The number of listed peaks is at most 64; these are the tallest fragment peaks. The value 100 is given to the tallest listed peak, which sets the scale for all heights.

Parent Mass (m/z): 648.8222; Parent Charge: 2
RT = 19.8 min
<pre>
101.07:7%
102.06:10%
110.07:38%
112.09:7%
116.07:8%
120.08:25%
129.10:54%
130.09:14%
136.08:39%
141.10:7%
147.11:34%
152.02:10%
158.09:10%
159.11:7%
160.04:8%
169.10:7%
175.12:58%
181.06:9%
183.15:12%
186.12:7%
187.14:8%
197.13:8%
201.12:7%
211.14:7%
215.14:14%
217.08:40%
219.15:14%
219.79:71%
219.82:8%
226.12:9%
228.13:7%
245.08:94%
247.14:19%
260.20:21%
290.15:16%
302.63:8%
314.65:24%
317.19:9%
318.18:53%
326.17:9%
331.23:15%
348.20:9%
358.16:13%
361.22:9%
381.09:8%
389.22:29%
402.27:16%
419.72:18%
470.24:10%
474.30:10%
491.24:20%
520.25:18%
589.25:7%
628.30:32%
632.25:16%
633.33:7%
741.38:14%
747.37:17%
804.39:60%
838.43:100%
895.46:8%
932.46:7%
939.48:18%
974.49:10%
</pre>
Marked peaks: 175.12 (y1), 317.19 (y3), 491.24 (y4), 628.30 (y5), 314.65 (y5++), 741.38 (y6), 838.43 (y7), 419.72 (y7++), 939.48 (y8), 470.24 (y8++), 245.08 (b2), 358.16 (b3), 158.09 (y1-NH3), 217.08 (a2), 348.20 (internal PLH), 102.06 (imm. E), 110.07 (imm. H), 112.09 (imm. R-NH3)
Peptide matches:
1. DELTPLHC(pam)AAR (0.75)

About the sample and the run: The protein sample was treated with trypsin for digestion. Fragment spectra were generated by HCD and measured on Q Exactive HF.